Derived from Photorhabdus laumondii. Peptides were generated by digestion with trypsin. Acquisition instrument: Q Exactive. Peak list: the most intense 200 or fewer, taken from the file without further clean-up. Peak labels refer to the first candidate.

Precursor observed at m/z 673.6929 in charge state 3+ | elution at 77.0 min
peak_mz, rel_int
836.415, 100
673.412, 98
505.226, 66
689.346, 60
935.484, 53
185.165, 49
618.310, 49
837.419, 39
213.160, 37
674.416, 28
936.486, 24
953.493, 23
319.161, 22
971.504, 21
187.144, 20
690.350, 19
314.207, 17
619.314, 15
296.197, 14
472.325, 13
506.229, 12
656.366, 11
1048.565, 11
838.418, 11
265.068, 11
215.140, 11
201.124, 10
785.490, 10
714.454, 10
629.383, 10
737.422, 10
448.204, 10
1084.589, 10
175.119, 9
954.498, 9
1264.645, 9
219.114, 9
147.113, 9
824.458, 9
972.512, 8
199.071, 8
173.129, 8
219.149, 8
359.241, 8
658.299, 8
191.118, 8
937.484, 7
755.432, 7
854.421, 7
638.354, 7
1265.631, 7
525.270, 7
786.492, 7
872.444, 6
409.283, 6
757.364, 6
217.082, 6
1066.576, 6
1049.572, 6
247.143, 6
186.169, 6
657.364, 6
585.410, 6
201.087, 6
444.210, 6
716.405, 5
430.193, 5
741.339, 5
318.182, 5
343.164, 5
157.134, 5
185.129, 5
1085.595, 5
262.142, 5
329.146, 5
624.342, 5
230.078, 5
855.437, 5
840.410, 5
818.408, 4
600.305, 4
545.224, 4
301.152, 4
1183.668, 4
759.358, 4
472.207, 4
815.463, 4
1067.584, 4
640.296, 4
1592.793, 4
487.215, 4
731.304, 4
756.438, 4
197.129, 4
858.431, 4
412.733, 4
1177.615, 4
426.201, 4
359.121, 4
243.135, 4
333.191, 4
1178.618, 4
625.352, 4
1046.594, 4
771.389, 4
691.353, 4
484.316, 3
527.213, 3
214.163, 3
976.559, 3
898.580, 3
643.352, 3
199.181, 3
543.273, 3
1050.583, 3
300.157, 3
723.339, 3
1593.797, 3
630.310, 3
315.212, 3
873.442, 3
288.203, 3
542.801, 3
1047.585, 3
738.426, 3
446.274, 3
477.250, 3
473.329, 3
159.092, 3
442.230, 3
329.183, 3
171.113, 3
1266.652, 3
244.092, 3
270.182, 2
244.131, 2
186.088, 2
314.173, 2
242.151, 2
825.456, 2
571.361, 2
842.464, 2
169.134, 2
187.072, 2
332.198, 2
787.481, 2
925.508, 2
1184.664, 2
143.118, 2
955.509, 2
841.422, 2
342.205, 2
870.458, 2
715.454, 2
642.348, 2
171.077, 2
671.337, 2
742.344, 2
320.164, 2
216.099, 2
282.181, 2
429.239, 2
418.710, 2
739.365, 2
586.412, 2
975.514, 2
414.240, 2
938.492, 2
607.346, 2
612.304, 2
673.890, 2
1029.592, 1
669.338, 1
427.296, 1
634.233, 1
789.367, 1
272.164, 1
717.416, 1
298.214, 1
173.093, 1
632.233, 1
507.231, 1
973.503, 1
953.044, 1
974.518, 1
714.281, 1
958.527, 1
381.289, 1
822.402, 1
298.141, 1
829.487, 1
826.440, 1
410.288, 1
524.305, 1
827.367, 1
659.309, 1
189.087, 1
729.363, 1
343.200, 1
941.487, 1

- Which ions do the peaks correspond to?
  147.113 -> y_1 | 262.142 -> y_2 | 319.161 -> y_3 | 448.204 -> y_4 | 505.226 -> y_5 | 618.310 -> y_6 | 689.346 -> y_7 | 836.415 -> y_8 | 418.710 -> y_8++ | 935.484 -> y_9 | 1048.565 -> y_10 | 1177.615 -> y_11 | 1264.645 -> y_12 | 1592.793 -> y_16 | 953.493 -> y_19++ | 213.160 -> b_2 | 314.207 -> b_3 | 427.296 -> b_4 | 484.316 -> b_5 | 656.366 -> b_7 | 755.432 -> b_8 | 842.464 -> b_9 | 971.504 -> b_10 | 1084.589 -> b_11 | 1183.668 -> b_12 | 244.131 -> y_2-H2O | 301.152 -> y_3-H2O | 430.193 -> y_4-H2O | 487.215 -> y_5-H2O | 600.305 -> y_6-H2O | 671.337 -> y_7-H2O | 818.408 -> y_8-H2O | 296.197 -> b_3-H2O | 409.283 -> b_4-H2O | 638.354 -> b_7-H2O | 737.422 -> b_8-H2O | 824.458 -> b_9-H2O | 1066.576 -> b_11-H2O | 185.165 -> a_2 | 143.118 -> internal-IG-CO | 157.134 -> internal-AL-CO | 171.113 -> internal-IG | 173.129 -> internal-VT-CO | 185.129 -> internal-AL | 187.072 -> internal-GE | 187.144 -> internal-TI-CO | 189.087 -> internal-SE-CO | 191.118 -> internal-FA-CO | 197.129 -> internal-TI-H2O | 199.071 -> internal-SE-H2O | 201.124 -> internal-VT | 215.140 -> internal-TI | 217.082 -> internal-SE | 219.114 -> internal-FA | 219.149 -> internal-VF-CO | 230.078 -> internal-GGD | 242.151 -> internal-ALG | 243.135 -> internal-EI | 244.092 -> internal-GEG | 247.143 -> internal-VF | 272.164 -> internal-TIG | 300.157 -> internal-LGE | 318.182 -> internal-VFA | 329.146 -> internal-GGDV | 329.183 -> internal-TIGG | 332.198 -> internal-FAL | 342.205 -> internal-EIV | 343.164 -> internal-IGGD | 359.121 -> internal-GEGD | 429.239 -> internal-VSEI | 186.169 -> a_2 isotope | 214.163 -> b_2 isotope | 315.212 -> b_3 isotope | 320.164 -> y_3 isotope | 410.288 -> b_4-H2O isotope | 506.229 -> y_5 isotope | 507.231 -> y_5 2nd isotope | 619.314 -> y_6 isotope | 657.364 -> b_7 isotope | 690.350 -> y_7 isotope | 691.353 -> y_7 2nd isotope | 738.426 -> b_8-H2O isotope | 756.438 -> b_8 isotope | 825.456 -> b_9-H2O isotope | 837.419 -> y_8 isotope | 838.418 -> y_8 2nd isotope | 936.486 -> y_9 isotope | 937.484 -> y_9 2nd isotope | 938.492 -> y_9 3rd isotope | 972.512 -> b_10 isotope | 973.503 -> b_10 2nd isotope | 974.518 -> b_10 3rd isotope | 1049.572 -> y_10 isotope | 1050.583 -> y_10 2nd isotope | 1067.584 -> b_11-H2O isotope | 1085.595 -> b_11 isotope | 1178.618 -> y_11 isotope | 1184.664 -> b_12 isotope | 1265.631 -> y_12 isotope | 1266.652 -> y_12 2nd isotope | 1593.797 -> y_16 isotope

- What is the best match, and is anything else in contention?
  IVTIGGDVSEIVFALGEGDK
Probability correct: 0.99
Not ruled out: none close

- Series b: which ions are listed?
  b2, b3, b4, b5, b7, b8, b9, b10, b11 and b12.

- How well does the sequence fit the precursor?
  The calculated m/z is 673.6930, so the error is -0.2 ppm.

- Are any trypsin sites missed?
  Count: 0.

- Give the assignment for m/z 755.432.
  The peak at m/z 755.432 is the ion b_8, which here means the first 8 residues (IVTIGGDV), charge 1+.